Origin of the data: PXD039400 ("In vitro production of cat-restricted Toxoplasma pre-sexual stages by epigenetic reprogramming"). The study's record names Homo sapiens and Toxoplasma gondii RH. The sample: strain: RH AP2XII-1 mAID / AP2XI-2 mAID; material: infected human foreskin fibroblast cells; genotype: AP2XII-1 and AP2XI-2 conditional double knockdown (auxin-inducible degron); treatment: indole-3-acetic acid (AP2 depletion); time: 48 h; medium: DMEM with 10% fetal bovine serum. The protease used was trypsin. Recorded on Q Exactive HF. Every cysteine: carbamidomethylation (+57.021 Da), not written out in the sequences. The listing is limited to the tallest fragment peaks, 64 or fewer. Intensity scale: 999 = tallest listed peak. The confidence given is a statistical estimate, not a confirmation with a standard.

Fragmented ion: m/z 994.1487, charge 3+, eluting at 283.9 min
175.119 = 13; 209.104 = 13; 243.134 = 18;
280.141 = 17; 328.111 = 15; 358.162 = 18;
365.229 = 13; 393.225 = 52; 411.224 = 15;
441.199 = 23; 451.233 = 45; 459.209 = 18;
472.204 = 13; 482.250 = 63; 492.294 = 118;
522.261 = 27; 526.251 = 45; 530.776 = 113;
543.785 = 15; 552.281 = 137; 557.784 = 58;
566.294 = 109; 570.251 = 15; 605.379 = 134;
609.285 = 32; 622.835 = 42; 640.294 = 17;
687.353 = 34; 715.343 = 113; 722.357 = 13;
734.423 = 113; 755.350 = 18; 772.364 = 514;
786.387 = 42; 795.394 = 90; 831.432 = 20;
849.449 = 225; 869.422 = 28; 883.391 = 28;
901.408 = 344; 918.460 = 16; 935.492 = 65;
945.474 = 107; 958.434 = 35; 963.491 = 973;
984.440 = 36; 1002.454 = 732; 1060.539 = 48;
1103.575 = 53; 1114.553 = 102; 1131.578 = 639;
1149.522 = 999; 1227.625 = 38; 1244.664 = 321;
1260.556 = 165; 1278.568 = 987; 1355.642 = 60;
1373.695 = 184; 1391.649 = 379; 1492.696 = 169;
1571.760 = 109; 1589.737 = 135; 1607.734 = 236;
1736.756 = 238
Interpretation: HAAIVLEDNPALEDTLEFTEGYTFER (confidence 99%)
PTMs: none
Formula: C133H198N32O46
Monoisotopic mass: 2979.4138 Da
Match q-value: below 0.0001
Taxon: Toxoplasma gondii
Order taken from the database: H1-A2, F24-E25
Fragment assignments:
mz,ion
175.119,y1
451.233,y3
552.281,y4
715.343,y5
772.364,y6
901.408,y7
1002.454,y8
1149.522,y9
1278.568,y10
1391.649,y11
1492.696,y12
1607.734,y13
1736.756,y14
209.104,b2
280.141,b3
393.225,b4
492.294,b5
605.379,b6
734.423,b7
849.449,b8
963.491,b9
482.250,b9 2+
1060.539,b10
530.776,b10 2+
1131.578,b11
566.294,b11 2+
1244.664,b12
622.835,b12 2+
1373.695,b13
687.353,b13 2+
795.394,b15 2+
883.391,y7-H2O
984.440,y8-H2O
1260.556,y10-H2O
831.432,b8-H2O
945.474,b9-H2O
522.261,b10-NH3 2+
1114.553,b11-NH3
557.784,b11-NH3 2+
1571.760,b15-H2O
786.387,b15-H2O 2+
365.229,a4
935.492,a9
243.134,int LE
358.162,int LED
411.224,int PALE
459.209,int LEDT
472.204,int LEDN
526.251,int PALED